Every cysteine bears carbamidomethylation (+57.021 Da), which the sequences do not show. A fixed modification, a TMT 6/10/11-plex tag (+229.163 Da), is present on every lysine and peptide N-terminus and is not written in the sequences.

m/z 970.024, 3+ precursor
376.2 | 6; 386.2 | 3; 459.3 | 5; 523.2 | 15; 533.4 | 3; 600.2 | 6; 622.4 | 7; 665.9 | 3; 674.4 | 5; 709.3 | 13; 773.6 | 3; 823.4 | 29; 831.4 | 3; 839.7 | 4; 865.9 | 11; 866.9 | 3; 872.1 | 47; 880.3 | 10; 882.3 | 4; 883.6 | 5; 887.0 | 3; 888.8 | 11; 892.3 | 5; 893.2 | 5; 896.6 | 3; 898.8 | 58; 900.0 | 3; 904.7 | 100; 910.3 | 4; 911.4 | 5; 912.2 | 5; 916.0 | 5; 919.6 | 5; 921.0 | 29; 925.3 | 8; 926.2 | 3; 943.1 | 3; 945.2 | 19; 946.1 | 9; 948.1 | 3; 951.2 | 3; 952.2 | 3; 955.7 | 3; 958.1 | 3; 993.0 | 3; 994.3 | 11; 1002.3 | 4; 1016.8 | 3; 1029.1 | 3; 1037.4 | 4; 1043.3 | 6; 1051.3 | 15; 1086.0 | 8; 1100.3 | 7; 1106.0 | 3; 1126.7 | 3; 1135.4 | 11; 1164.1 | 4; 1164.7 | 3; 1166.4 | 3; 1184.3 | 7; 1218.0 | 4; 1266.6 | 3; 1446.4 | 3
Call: RVDS[Phospho]DS[Phospho]DS[Phospho]DS[Phospho]EDDINSVM[Oxidation]K
Assignment confidence: strong, 90%
Next best: none found
Elemental formula: C97[13C]8H176N26[15N]2O57P4S | Theoretical neutral mass: 2907.0614 Da | Matched intensity: 32% | Bond coverage: 10 of 18 | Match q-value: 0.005 | Protein match: Nipped-B-like protein (NIPBL, Q6KC79) | Organism: Homo sapiens | Precursor neutral mass: 2907.050 Da | Residues the ladder does not order: V2-D3, S4-D5, S6-D9, S10-E11, D12-I14
Peak assignments:
376.2 | 6 (y1); 386.2 | 3 (b1); 459.3 | 5 (?); 523.2 | 15 (y2); 533.4 | 3 (?); 600.2 | 6 (b3); 622.4 | 7 (y3); 665.9 | 3 (?); 674.4 | 5 (?); 709.3 | 13 (y4); 773.6 | 3 (?); 823.4 | 29 (y5); 831.4 | 3 (?); 839.7 | 4 (?); 865.9 | 11 (?); 866.9 | 3 (?); 872.1 | 47 (b11 2+); 880.3 | 10 (b12-H3PO4 2+); 882.3 | 4 (b5); 883.6 | 5 (?); 887.0 | 3 (?); 888.8 | 11 (?); 892.3 | 5 (?); 893.2 | 5 (?); 896.6 | 3 (?); 898.8 | 58 (?); 900.0 | 3 (?); 904.7 | 100 (?); 910.3 | 4 (?); 911.4 | 5 (?); 912.2 | 5 (?); 916.0 | 5 (?); 919.6 | 5 (?); 921.0 | 29 (?); 925.3 | 8 (?); 926.2 | 3 (?); 943.1 | 3 (?); 945.2 | 19 (?); 946.1 | 9 (?); 948.1 | 3 (?); 951.2 | 3 (?); 952.2 | 3 (?); 955.7 | 3 (?); 958.1 | 3 (?); 993.0 | 3 (?); 994.3 | 11 (b14-H3PO4 2+); 1002.3 | 4 (?); 1016.8 | 3 (?); 1029.1 | 3 (?); 1037.4 | 4 (?); 1043.3 | 6 (b14 2+); 1051.3 | 15 (b15-H3PO4 2+); 1086.0 | 8 (?); 1100.3 | 7 (b15 2+); 1106.0 | 3 (y16-H3PO4 2+); 1126.7 | 3 (?); 1135.4 | 11 (?); 1164.1 | 4 (?); 1164.7 | 3 (?); 1166.4 | 3 (?); 1184.3 | 7 (?); 1218.0 | 4 (b18-H3PO4 2+); 1266.6 | 3 (?); 1446.4 | 3 (b9)

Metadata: Sample organism: Homo sapiens. Sample details: strain: HEK293T; material: cells; extract: phosphopeptide enrichment (Fe-NTA); fraction: 2. The protease used was trypsin. The mass spectrometer used was Orbitrap Fusion Lumos, with CID as the fragmentation method. Fragments were measured at unit resolution, so match them within 0.5 m/z.